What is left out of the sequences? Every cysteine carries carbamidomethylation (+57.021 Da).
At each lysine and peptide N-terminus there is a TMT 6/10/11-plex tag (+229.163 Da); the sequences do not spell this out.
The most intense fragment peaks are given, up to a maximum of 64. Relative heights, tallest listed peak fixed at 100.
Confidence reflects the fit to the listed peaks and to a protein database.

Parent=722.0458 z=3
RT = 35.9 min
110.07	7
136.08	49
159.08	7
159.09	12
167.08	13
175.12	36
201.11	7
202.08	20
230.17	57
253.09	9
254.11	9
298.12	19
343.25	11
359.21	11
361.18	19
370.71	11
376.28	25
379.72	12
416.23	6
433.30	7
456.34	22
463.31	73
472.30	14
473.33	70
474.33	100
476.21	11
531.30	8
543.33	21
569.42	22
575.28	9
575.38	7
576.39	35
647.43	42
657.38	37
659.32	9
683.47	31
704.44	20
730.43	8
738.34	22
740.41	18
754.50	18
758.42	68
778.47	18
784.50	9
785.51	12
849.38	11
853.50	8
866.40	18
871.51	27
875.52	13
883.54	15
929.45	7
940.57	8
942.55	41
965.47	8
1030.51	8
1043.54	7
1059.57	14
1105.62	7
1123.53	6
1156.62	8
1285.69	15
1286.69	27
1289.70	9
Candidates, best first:
1. ILINAEGTGTVQYVDADR - strong
Modifications: only the fixed ones; Molecular formula: C91[13C]4H155N24[15N]O32; Theoretical neutral mass: 2163.1375 Da; Matched intensity: 28%; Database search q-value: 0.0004; Observed mass: 2163.116 Da
Fragment ions:
  136.08 immonium Y
  175.12 y1
  230.17 intact tag
  343.25 b1
  361.18 y3
  456.34 b2
  476.21 y4
  569.42 b3
  575.28 y5
  683.47 b4
  738.34 y6
  754.50 b5
  849.38 y7-NH3
  866.40 y7
  883.54 b6
  940.57 b7
  965.47 y8
  1123.53 y10

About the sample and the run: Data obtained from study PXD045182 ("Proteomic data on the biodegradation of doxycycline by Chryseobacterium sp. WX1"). Organism of origin: Chryseobacterium sp. P567. Conditions of this sample: strain: WX1; material: cells; time: 24 h; medium: doxycycline degradation medium. The protease here was trypsin. The mass spectrometer used was Orbitrap Exploris 480, with HCD as the fragmentation method.